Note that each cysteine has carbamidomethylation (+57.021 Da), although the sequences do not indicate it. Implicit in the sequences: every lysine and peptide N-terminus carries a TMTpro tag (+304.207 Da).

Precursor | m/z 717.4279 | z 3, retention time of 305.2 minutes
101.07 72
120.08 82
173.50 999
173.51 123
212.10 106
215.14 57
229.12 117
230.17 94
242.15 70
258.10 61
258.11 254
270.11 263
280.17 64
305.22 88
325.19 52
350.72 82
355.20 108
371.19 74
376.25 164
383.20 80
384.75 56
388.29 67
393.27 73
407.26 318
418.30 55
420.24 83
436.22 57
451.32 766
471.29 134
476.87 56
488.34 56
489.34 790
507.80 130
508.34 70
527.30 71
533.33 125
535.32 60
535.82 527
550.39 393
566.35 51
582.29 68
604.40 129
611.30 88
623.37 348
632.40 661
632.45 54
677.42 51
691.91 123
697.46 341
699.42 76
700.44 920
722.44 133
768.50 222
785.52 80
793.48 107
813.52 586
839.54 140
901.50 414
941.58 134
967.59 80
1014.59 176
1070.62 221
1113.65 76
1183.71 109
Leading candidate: ALPNIQEIQAAFVK
Match probability: 90%
Intensity explained: 48%
Backbone bonds with an ion: 12 of 13
Protein match: Myotubularin-related protein 10 (Mtmr10, Q7TPM9)
Neutral mass: 2149.262 Da
Residues the ladder does not order: P3-N4
Fragment annotation:
* 451.32 = y1
* 550.39 = y2
* 697.46 = y3
* 768.50 = y4
* 384.75 = y4++
* 839.54 = y5
* 967.59 = y6
* 376.25 = b1
* 489.34 = b2
* 700.44 = b4
* 813.52 = b5
* 941.58 = b6
* 1070.62 = b7
* 1183.71 = b8
* 785.52 = a5
* 212.10 = internal-PN
* 242.15 = internal-IQ
* 258.11 = internal-QE
* 325.19 = internal-LPN
* 371.19 = internal-IQE
* 582.29 = internal-PNIQE
* 101.07 = imm(Q)
* 120.08 = imm(F)
* 305.22 = intact tag
Apparently also in the isolation window: DIVPGDIVEIAVGDK (3+), giving b2 533.33, y2 566.35, y3 623.37, b3 632.40, y4 722.44, y5 793.48, b6 901.50, b7 1014.59, b8 1113.65

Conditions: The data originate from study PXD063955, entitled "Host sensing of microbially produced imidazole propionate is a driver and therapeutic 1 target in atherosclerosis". Origin (species): Mus musculus. Enzyme used for proteolysis: trypsin. Fragment spectra were generated by HCD and measured on Orbitrap Fusion.